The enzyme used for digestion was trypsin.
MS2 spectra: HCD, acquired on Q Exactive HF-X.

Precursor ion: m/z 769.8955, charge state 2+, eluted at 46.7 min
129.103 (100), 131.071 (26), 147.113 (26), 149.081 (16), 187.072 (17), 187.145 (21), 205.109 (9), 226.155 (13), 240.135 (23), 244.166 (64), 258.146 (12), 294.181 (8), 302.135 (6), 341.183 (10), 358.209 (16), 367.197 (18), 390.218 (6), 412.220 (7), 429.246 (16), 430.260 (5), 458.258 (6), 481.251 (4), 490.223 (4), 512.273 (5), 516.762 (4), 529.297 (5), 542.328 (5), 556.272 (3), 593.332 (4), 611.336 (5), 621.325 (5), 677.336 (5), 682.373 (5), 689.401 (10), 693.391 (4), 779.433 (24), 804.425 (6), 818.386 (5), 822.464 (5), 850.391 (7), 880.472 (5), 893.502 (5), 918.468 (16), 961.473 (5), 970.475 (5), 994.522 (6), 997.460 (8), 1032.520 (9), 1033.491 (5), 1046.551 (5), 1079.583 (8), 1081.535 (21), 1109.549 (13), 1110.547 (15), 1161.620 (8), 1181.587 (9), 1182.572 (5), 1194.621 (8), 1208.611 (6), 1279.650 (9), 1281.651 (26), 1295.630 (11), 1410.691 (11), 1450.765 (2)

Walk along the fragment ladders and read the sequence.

The precursor is at m/z 769.8955, its charge is 2+, and its neutral mass is 1537.776 Da.

y ladder, starting at 19.018 for water plus a proton, read from the C-terminus:
y1 147.113: +128.095 = K
y2 244.166: +97.053 = P
y3 358.209: +114.043 = N
y4 429.246: +71.037 = A
y5 542.328: +113.082 = L/I
y6 689.401: +147.073 = F
y7 804.425: +115.024 = D
y8 918.468: +114.043 = N
y9 1081.535: +163.067 = Y
y10 1194.621: +113.086 = L/I
y11 1281.651: +87.030 = S
y12 1410.691: +129.040 = E
From: last y ion; to: whole peptide (MH+); difference: 128.09 = K

b series, read from the N-terminus, starting from a proton (1.007):
b2 258.146: +257.139 = a gap that could be E + K, or R + T
b4 458.258: +200.112 = a gap that could be L/I + S, or T + V
b5 621.325: +163.067 = Y
b7 850.391: +229.066 = a gap that could be D + N
b8 997.460: +147.069 = F
b9 1110.547: +113.087 = L/I
b10 1181.587: +71.040 = A
b11 1295.630: +114.043 = N
Remainder from the last b ion to MH+ minus water: 225.14 = a gap that could be K + P

Match = KESLYNDFIANPK, mass (calc.) = 1537.778 Da. The steps do not tell L from I, so the letters chosen there are not shown by the ladders.

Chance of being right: 0.99
Labelled peaks: {"129.10": "y1-H2O", "147.11": "y1", "226.16": "y2-H2O", "240.14": "b2-H2O", "244.17": "y2", "258.15": "b2", "341.18": "y3-NH3", "358.21": "y3", "412.22": "y4-NH3", "429.25": "y4", "458.26": "b4", "542.33": "y5", "593.33": "a5", "621.33": "b5", "689.40": "y6", "804.43": "y7", "850.39": "b7", "918.47": "y8", "997.46": "b8", "1081.54": "y9", "1110.55": "b9", "1181.59": "b10", "1194.62": "y10", "1281.65": "y11", "1295.63": "b11", "1410.69": "y12"}